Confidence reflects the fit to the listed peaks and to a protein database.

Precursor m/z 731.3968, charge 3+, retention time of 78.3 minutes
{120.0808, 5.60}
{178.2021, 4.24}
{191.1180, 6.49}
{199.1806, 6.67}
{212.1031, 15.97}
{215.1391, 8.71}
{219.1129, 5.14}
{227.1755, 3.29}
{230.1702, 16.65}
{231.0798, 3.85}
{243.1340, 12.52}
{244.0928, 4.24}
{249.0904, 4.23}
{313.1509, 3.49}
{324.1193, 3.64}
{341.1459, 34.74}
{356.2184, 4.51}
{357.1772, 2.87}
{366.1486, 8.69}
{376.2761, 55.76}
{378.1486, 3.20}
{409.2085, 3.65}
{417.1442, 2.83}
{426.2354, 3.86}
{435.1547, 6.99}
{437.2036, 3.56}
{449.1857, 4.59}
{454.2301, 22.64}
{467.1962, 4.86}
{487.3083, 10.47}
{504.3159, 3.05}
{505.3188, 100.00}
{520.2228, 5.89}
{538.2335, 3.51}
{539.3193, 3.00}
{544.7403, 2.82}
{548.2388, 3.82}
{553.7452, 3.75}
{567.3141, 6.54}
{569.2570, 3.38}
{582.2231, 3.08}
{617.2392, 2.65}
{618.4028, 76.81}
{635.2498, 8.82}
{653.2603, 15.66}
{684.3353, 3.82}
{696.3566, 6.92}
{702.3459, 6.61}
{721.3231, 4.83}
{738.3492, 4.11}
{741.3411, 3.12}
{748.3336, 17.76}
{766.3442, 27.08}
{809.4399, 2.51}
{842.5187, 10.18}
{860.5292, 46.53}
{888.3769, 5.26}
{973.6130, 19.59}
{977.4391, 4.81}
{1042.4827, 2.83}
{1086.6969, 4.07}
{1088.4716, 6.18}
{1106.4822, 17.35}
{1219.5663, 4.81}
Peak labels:
mz,ion
120.0808,imm F
191.1180,a2
199.1806,int. LI-CO
212.1031,int. PN
215.1391,int. EL-CO
219.1129,b2
227.1755,int. LI
230.1702,whole tag
231.0798,int. M(ox)T-H2O
243.1340,int. EL
244.0928,int. NE
249.0904,int. M(ox)T
341.1459,int. PNE
356.2184,int. ELI
357.1772,int. NEL
366.1486,b3
376.2761,y1
435.1547,int. M(ox)TAD
449.1857,b4-H2O
454.2301,int. LPNE
467.1962,b4
487.3083,y6^2+
505.3188,y2
520.2228,b5-H2O
538.2335,b5
567.3141,int. PNELI
618.4028,y3
635.2498,b6-H2O
653.2603,b6
696.3566,int. PNELIE
702.3459,b7-CH4SO
738.3492,a7
748.3336,b7-H2O
766.3442,b7
842.5187,y5-H2O
860.5292,y5
973.6130,y6
977.4391,b9
1042.4827,b10-CH4SO
1086.6969,y7
1088.4716,b10-H2O
1106.4822,b10
1219.5663,b11
Possible sequences:
- AFM(ox)TADLPNELIELLEK(tmt), confident, 99%
PTMs: oxidation on M3 and a TMT 6/10/11-plex tag on K17; Theoretical neutral mass: 2191.1649 Da; Bond coverage: 13 of 16; Neutral mass: 2191.169 Da; Residues whose order the peaks leave open: A1-F2, P8-N9, E13-L14

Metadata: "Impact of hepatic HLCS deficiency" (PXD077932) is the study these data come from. Taxon: Mus musculus. Experimental condition: run type: fraction series; material: liver; genotype: Hlcs floxed; time: 24 h fasted; tmt mix: eGFP-injected control and iCre-injected Hlcs liver knockout; fraction: 2. Digestion enzyme: trypsin. Spectra were recorded on Orbitrap Fusion Lumos using HCD fragmentation.